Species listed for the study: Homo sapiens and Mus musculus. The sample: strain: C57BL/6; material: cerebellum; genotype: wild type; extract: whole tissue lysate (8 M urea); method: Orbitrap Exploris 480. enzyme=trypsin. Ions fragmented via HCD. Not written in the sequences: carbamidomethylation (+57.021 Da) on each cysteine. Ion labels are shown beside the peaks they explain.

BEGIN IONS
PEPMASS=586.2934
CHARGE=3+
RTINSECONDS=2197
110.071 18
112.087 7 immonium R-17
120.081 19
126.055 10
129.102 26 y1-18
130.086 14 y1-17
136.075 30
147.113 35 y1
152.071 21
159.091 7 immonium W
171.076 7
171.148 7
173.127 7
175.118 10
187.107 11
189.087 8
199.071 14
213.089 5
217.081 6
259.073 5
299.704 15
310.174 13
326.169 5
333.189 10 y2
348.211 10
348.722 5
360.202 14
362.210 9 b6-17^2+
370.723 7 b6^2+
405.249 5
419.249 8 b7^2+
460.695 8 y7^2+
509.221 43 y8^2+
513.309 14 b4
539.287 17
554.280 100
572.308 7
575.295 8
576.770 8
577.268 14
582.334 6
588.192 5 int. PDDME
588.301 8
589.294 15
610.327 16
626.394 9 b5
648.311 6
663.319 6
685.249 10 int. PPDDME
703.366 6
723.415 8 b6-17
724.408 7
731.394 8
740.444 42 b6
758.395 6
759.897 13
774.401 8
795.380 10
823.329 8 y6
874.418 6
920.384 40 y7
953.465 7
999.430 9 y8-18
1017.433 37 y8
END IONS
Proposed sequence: RKVEINPPDDMEWK
Confidence in the match: confident
Alternative assignments: none close
Formula: C77H121N21O24S
Calculated monoisotopic mass: 1755.8614 Da
Explained intensity: 40%
Bond coverage: 7 of 13
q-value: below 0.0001
Order not fixed by the main ion series: R1-E4, D9-E12